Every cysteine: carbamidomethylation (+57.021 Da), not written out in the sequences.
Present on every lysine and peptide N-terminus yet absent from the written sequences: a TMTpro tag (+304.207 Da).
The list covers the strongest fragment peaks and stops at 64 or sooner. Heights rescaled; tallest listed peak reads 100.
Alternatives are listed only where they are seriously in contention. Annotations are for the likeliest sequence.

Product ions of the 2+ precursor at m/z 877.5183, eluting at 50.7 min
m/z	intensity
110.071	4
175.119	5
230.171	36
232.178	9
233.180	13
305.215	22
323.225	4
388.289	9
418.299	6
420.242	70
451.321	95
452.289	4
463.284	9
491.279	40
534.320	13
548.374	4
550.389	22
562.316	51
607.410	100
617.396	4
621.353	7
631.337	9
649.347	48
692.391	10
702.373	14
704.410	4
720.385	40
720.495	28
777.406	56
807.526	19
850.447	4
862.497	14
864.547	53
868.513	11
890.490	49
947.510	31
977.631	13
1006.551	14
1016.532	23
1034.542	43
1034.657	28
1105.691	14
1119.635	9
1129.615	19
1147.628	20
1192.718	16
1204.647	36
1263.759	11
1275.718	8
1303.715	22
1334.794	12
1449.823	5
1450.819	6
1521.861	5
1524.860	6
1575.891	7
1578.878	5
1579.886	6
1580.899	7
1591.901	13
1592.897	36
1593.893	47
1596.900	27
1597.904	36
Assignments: 451.321 y1 +K, 550.389 y2 +V, 607.410 y3 +G, 720.495 y4 +I, 807.526 y5 +S, 864.547 y6 +G, 977.631 y7 +L, 1034.657 y8 +G, 1105.691 y9 +A, 1192.718 y10 +S, 1263.759 y11 +A, 1334.794 y12 +A, 420.242 b1 +D, 491.279 b2 +A, 562.316 b3 +A, 649.347 b4 +S, 720.385 b5 +A, 777.406 b6 +G, 890.490 b7 +L, 947.510 b8 +G, 1034.542 b9 +S, 1147.628 b10 +I, 1204.647 b11 +G, 1303.715 b12 +V, 631.337 b4-H2O, 702.373 b5-H2O, 1016.532 b9-H2O, 1129.615 b10-H2O, 463.284 a2, 534.320 a3, 621.353 a4, 692.391 a5, 862.497 a7, 1006.551 a9, 1119.635 a10, 1275.718 a12, 868.513 precursor-H2O(2+), 305.215 whole tag
Ranked matches:
#1 DAASAGLGSIGVK (99%)
Mods: only the fixed ones
Molecular formula: C64[13C]14H134N16[15N]4O24
Theoretical neutral mass: 1753.0231 Da
Precursor mass error: -0.6 ppm
Share of listed intensity explained: 78%
Bond coverage: 12 of 12
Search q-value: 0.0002
Source protein: Splicing factor, arginine/serine-rich 19 (SCAF1, Q9H7N4)

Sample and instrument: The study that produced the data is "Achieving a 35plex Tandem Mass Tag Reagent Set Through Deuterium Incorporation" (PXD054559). Source species: Homo sapiens. Experimental condition: material: cells. The proteins had been digested by trypsin. The spectra were recorded with HCD fragmentation.